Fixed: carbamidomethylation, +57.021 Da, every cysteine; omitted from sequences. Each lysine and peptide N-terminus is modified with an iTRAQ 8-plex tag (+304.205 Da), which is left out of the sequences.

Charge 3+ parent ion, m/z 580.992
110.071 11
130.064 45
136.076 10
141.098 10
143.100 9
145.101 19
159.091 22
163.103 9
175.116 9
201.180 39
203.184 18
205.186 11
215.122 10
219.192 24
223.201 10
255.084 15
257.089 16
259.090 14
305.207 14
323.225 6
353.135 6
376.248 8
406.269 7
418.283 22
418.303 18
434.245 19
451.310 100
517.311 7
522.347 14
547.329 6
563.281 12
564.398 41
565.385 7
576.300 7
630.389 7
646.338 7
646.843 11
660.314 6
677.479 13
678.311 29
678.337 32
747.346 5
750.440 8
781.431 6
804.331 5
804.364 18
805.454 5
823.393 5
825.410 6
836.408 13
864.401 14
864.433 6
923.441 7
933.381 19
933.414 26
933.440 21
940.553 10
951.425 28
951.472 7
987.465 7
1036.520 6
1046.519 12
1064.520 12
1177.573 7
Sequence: EEDWSLLLK
Certainty: almost certain
Mods: only the fixed ones; Formula: C66[13C]14H129N17[15N]2O23; Matched intensity: 41%; Cleavages seen: 8 of 8; Precursor neutral mass: 1739.954 Da; Residues the ladder does not order: none
Peak annotations: 451.310 -> y1; 564.398 -> y2; 677.479 -> y3; 434.245 -> b1; 563.281 -> b2; 678.337 -> b3; 864.401 -> b4; 951.425 -> b5; 1064.520 -> b6; 1177.573 -> b7; 660.314 -> b3-18; 933.414 -> b5-18; 1046.519 -> b6-18; 406.269 -> a1; 836.408 -> a4; 923.441 -> a5; 1036.520 -> a6; 159.091 -> imm W; 305.207 -> tag ion

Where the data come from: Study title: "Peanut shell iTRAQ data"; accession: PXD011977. This sample is of Arachis hypogaea origin. Sample details: run type: fraction series; material: shell; extract: high-pH reversed-phase peptide fraction; itraq channels: mixed treatment conditions. The protein sample was treated with trypsin for digestion. Spectrometer: TripleTOF 5600.